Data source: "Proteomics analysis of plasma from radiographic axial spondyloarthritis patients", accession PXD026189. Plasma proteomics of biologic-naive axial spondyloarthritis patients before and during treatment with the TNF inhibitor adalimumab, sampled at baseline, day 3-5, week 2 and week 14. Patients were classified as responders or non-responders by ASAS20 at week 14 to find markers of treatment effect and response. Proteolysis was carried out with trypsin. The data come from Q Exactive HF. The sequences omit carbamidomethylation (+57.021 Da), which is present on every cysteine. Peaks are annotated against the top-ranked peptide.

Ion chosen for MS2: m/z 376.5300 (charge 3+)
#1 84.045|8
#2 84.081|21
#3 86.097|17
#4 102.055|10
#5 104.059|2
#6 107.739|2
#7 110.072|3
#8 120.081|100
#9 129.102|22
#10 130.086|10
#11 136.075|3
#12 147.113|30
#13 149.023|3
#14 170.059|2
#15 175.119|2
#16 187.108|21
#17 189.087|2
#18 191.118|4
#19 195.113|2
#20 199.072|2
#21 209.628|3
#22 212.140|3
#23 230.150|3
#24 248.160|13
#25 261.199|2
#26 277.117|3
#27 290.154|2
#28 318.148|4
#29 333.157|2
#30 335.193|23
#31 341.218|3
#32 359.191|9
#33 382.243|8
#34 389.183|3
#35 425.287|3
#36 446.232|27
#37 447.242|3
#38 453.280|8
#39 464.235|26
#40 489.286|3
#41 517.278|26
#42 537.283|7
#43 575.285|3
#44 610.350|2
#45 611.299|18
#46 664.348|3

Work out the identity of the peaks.
147.113 -> y1, 248.160 -> y2, 335.193 -> y3, 464.235 -> y4, 611.299 -> y5, 333.157 -> b3, 517.278 -> b5, 664.348 -> b6, 129.102 -> y1-H2O, 130.086 -> y1-NH3, 230.150 -> y2-H2O, 212.140 -> b2-CH4SO, 382.243 -> b4-CH4SO, 453.280 -> b5-CH4SO, 489.286 -> a5, 189.087 -> int. ST, 277.117 -> int. FE, 318.148 -> int. M[Oxidation]GL, 389.183 -> int. M[Oxidation]GLA, 84.045 -> imm E-H2O, 84.081 -> imm K-NH3, 86.097 -> imm L/I, 102.055 -> imm E, 120.081 -> imm F

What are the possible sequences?
KM[Oxidation]GLAFESTK, secure, 99%